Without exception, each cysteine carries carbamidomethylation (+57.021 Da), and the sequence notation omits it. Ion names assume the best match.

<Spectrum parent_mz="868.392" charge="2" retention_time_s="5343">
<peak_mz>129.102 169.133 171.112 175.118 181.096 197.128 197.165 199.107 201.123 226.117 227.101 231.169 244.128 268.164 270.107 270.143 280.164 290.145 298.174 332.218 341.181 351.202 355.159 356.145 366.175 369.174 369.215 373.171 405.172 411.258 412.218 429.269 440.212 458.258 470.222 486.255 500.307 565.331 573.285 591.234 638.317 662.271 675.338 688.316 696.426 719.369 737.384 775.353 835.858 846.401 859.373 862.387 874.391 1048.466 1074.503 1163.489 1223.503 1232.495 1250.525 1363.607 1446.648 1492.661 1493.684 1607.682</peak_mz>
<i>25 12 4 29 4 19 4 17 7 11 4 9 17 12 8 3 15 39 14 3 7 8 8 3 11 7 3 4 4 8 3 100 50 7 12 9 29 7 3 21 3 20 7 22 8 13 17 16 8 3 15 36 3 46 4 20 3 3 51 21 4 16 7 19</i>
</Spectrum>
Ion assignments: {"y(1) +R": 175.118, "y(2) +D": 290.145, "y(3) +D": 405.172, "y(5) +GE": 591.234, "y(6) +A": 662.271, "y(7) +L": 775.353, "y(8) +S": 862.387, "y(9) +W": 1048.466, "y(10) +D": 1163.489, "y(11) +S": 1250.525, "y(12) +L": 1363.607, "y(13) +E": 1492.661, "y(14) +D": 1607.682, "b(2) +KD": 244.128, "b(3) +E": 373.171, "b(4) +L": 486.255, "b(5) +S": 573.285, "b(6) +D": 688.316, "b(7) +W": 874.391, "b(9) +SL": 1074.503, "b(13)": 1446.648, "b(2)-H2O": 226.117, "b(2)-NH3": 227.101, "b(3)-H2O": 355.159, "b(3)-NH3": 356.145, "a(4)": 458.258, "a(7)": 846.401, "precursor-H2O 2+": 859.373, "LS internal": 201.123}
Best match: KDELSDWSLAGEDDR [confident, 99%]
Mods: none
Molecular formula: C72H110N20O30
Bonds covered: 13 of 14
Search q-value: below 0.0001
Protein match: RNA-binding protein FXR1 (Fxr1, Q61584)
Residues: 445-459
Order taken from the database: G11-E12

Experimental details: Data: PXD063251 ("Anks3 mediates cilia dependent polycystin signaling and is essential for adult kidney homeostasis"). Sample: Mus musculus. The study asks how Anks3 mediates cilia-dependent polycystin signaling in the kidney. Anks3 was immunoprecipitated from primary kidney cell cultures of an inducible Pkd1 conditional mouse line, with (Pkd1 knockout) or without (wild type) in vitro doxycycline induction, three mice each. The Anks3 interactors and phosphorylation changes were compared by label-free proteomics. Recorded for this sample: strain: Pkd1 flox/flox; Pax8rtTA; TetOCre; material: primary kidney cell culture; extract: anti-Anks3 immunoprecipitate, 75 kDa gel band. Peptides were produced with trypsin as the protease. Instrument: Q Exactive Plus.